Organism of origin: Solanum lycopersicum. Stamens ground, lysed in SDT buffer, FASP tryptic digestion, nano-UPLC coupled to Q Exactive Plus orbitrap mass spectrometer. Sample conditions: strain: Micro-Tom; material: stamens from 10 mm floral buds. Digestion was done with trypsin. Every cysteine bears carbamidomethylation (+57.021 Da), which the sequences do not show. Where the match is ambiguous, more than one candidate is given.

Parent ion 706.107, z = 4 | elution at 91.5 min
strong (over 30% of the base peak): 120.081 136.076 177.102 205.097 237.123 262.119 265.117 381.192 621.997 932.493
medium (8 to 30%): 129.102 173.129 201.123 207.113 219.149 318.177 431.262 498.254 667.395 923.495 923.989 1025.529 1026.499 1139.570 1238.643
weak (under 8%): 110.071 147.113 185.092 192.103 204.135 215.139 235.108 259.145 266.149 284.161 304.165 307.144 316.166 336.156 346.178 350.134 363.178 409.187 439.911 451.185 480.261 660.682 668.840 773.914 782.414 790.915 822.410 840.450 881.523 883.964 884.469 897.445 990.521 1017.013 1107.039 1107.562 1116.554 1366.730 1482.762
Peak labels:
ion	m/z
imm. H	110.071
imm. F	120.081
y1-H2O	129.102
imm. Y	136.076
y1	147.113
int. VT-CO	173.129
a2	177.102
int. PS	185.092
int. VT	201.123
y2	204.135
b2	205.097
int. YA-CO	207.113
int. YA	235.108
int. TY-CO	237.123
b3	262.119
int. TY	265.117
int. PSV-H2O	266.149
int. PSV	284.161
int. GFV	304.165
y3	318.177
int. TYA	336.156
int. YAD	350.134
a4	381.192
b4	409.187
y4	431.262
int. TYAD	451.185
int. PSVVD	498.254
y17(3+)	621.997
y6	667.395
y7	782.414
y14(2+)	790.915
y15(2+)	840.450
y16(2+)	883.964
y16(2+) iso1	884.469
y8	897.445
y17-H2O(2+)	923.495
y17-NH3(2+)	923.989
y17(2+)	932.493
y19-NH3(2+)	1017.013
y19(2+)	1025.529
y9	1026.499
y10	1139.570
y11	1238.643
y12	1366.730
Top candidate: GFGFVTYADPSVVDKVIEDDHVINGK (prob. 0.99)
Elemental formula: C128H193N31O41; Theoretical neutral mass: 2820.3970 Da; Share of listed intensity explained: 89%; Backbone bonds with an ion: 19 of 25; Taxon: Solanum lycopersicum; Precursor neutral mass: 2820.399 Da